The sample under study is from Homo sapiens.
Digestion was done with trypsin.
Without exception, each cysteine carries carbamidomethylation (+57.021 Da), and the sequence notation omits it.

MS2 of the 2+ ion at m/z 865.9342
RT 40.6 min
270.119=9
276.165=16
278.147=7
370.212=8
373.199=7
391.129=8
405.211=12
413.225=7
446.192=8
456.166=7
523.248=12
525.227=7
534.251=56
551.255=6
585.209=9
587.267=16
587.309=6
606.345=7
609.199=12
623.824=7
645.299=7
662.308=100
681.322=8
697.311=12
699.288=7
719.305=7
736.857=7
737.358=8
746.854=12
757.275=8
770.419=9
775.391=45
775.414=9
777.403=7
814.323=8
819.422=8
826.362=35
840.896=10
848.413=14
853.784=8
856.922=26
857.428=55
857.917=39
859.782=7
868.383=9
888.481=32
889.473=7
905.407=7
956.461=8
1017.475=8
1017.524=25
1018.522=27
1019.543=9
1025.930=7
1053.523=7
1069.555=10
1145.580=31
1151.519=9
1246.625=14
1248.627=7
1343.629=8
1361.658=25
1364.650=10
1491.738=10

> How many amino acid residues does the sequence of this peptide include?
Length: 14 residues.

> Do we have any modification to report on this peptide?
None.

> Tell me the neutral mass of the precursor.
1729.854 Da, the result of (m/z minus 1.00728) times 2.

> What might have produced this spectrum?
- QLQDTQELLQEETR - 0.99

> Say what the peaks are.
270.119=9 ?
276.165=16 y2
278.147=7 ?
370.212=8 b3
373.199=7 ?
391.129=8 ?
405.211=12 y3
413.225=7 ?
446.192=8 ?
456.166=7 ?
523.248=12 ?
525.227=7 ?
534.251=56 y4
551.255=6 ?
585.209=9 ?
587.267=16 ?
587.309=6 ?
606.345=7 ?
609.199=12 ?
623.824=7 y10(2+)
645.299=7 ?
662.308=100 y5
681.322=8 y11(2+)
697.311=12 b6-NH3
699.288=7 ?
719.305=7 ?
736.857=7 y12-NH3(2+)
737.358=8 y12-NH3(2+)+i
746.854=12 ?
757.275=8 ?
770.419=9 ?
775.391=45 y6
775.414=9 ?
777.403=7 ?
814.323=8 ?
819.422=8 ?
826.362=35 b7-NH3
840.896=10 ?
848.413=14 ?
853.784=8 ?
856.922=26 parent-H2O(2+)
857.428=55 parent-NH3(2+)
857.917=39 ?
859.782=7 ?
868.383=9 ?
888.481=32 y7
889.473=7 ?
905.407=7 ?
956.461=8 b8
1017.475=8 ?
1017.524=25 y8
1018.522=27 y8+i
1019.543=9 ?
1025.930=7 ?
1053.523=7 ?
1069.555=10 b9
1145.580=31 y9
1151.519=9 ?
1246.625=14 y10
1248.627=7 ?
1343.629=8 y11-H2O
1361.658=25 y11
1364.650=10 ?
1491.738=10 ?